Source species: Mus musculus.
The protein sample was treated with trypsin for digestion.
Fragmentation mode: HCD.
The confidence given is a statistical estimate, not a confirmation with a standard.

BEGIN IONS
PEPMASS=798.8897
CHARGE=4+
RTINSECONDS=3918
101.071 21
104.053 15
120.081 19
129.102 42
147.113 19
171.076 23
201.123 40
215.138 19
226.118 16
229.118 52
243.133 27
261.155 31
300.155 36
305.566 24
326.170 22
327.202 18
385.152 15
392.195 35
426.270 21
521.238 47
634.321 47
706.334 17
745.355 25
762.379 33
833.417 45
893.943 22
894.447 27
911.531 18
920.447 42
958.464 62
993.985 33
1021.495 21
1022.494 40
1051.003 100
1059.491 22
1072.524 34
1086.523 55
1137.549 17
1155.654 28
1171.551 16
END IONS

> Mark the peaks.
* 1051.003 = b19^2
* 958.464 = b16^2
* 1086.523 = b20^2
* 229.118 = int. DL
* 634.321 = y5
* 521.238 = y4
* 833.417 = y7
* 129.102 = y1-H2O
* 920.447 = y8
* 201.123 = int. LS
* 1022.494 = b18^2
* 392.195 = y3
* 993.985 = b17^2
* 762.379 = y6
* 261.155 = y2
* 894.447 = b15^2 isotope
* 243.133 = int. EL
* 745.355 = y6-NH3
* 1059.491 = b9
* 893.943 = b15^2
* 101.071 = imm. Q
* 1021.495 = y9
* 147.113 = y1
* 215.138 = int. EL-CO
* 1171.551 = b22-H2O^2
* 104.053 = imm. M

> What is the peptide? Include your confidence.
SDLSRELEEISERLEEAGGATSAQIEMNK
Match confidence: 0.98

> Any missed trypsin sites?
2, on the C-terminal side of R5 and R13.

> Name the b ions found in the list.
b9, b15, b16, b17, b18, b19 and b20.

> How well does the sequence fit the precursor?
A theoretical m/z of 798.8886 puts the error at +1.4 ppm.